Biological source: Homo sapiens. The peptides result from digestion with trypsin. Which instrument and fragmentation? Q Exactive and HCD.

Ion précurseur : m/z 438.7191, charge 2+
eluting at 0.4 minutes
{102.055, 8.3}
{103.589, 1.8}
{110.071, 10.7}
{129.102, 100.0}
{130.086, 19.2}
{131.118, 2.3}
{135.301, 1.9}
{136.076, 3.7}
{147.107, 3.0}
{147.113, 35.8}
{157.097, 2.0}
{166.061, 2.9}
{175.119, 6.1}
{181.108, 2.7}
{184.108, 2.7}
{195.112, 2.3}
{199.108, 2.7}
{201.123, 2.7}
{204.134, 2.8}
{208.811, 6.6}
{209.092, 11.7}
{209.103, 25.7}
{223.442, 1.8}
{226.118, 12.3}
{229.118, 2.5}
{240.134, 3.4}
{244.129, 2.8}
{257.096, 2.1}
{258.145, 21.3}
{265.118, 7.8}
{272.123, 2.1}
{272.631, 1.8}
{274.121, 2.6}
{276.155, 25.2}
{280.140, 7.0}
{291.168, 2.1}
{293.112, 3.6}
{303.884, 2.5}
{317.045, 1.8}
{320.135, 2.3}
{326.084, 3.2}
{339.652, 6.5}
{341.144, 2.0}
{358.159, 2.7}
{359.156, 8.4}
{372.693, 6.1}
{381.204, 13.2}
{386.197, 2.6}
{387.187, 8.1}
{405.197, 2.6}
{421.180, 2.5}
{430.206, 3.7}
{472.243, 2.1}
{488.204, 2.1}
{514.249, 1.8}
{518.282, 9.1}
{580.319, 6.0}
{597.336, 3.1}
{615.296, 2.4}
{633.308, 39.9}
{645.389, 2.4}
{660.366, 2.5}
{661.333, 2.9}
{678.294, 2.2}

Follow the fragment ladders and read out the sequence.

The precursor m/z of 438.7191 at charge 2+ translates to a neutral mass of 875.424 Da.

y series | from C-terminus | start H2O + H+ (19.018):
y1 147.113: +128.095 = K
y2 276.155: +129.042 = E
y3 405.197: +129.042 = E
y4 518.282: +113.085 = L/I
y5 633.308: +115.026 = D
Taking the last y ion from MH+ leaves 243.12 = a mass that would fit D + K, or R + S

Take a proton (1.007) as the start and read the b series from the N-terminus:
b2 244.129: +243.122 = a mass that would fit D + K, or R + S
b3 359.156: +115.027 = D
b4 472.243: +113.087 = L/I
Step from the last b ion to MH+ less water: 386.18 = residues not identified by this step

These steps get as far as [243.122 Da]DLEEK, leaving the gaps open. L = Leu or Ile.

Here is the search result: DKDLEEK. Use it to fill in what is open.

DK weighs 243.122, for the gap of 243.122.
The whole peptide comes to 875.424 Da, against 875.424 measured.

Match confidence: 99%
Fragment matches: 129.102 = y1-H2O | 633.308 = y5 | 147.113 = y1 | 276.155 = y2 | 258.145 = y2-H2O | 130.086 = y1-NH3 | 381.204 = y6++ | 226.118 = b2-H2O | 518.282 = y4 | 359.156 = b3 | 102.055 = imm(E) | 387.187 = y3-H2O | 372.693 = y6-NH3++ | 430.206 = precursor-NH3++ | 244.129 = b2 | 358.159 = internal-DLE | 201.123 = internal-DL-CO | 405.197 = y3 | 229.118 = internal-DL | 615.296 = y5-H2O | 472.243 = b4 | 341.144 = b3-H2O